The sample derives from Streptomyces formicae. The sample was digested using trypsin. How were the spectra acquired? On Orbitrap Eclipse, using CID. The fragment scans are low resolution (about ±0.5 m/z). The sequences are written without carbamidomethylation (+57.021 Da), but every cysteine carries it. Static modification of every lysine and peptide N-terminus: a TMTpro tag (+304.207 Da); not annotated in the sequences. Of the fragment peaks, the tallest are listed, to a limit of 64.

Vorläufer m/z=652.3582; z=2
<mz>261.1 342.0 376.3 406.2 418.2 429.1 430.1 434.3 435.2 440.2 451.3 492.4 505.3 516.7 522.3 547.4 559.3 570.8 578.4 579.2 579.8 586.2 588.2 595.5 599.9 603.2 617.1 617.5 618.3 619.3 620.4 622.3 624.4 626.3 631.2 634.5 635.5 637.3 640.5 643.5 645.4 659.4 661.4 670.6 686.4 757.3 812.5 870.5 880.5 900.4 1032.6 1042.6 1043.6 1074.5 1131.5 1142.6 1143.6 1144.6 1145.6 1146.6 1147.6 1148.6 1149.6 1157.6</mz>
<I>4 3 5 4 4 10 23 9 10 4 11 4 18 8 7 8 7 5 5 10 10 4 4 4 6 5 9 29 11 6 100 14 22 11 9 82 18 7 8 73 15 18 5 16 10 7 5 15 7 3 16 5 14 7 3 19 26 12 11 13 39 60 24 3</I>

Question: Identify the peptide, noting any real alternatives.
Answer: ELAGHGYPR, almost certain

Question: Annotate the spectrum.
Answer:
m/z 643.5: p-H2O++
m/z 1032.6: b7+
m/z 870.5: y8+
m/z 618.3: b3+
m/z 686.4: y6+
m/z 435.2: y3+
m/z 434.3: b1+
m/z 547.4: b2+
m/z 757.3: y7+
m/z 619.3: b3+ 13C
m/z 812.5: b5+
m/z 418.2: y3-NH3+
m/z 492.4: y4+
m/z 406.2: a1+

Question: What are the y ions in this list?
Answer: y3, y4, y6, y7 and y8.

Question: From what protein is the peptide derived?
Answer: 5-methyltetrahydropteroyltriglutamate--homocysteine methyltransferase (metE, A0A291QLD3), residues 691 to 699.

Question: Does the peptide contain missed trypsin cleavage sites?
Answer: Missed cleavages: none.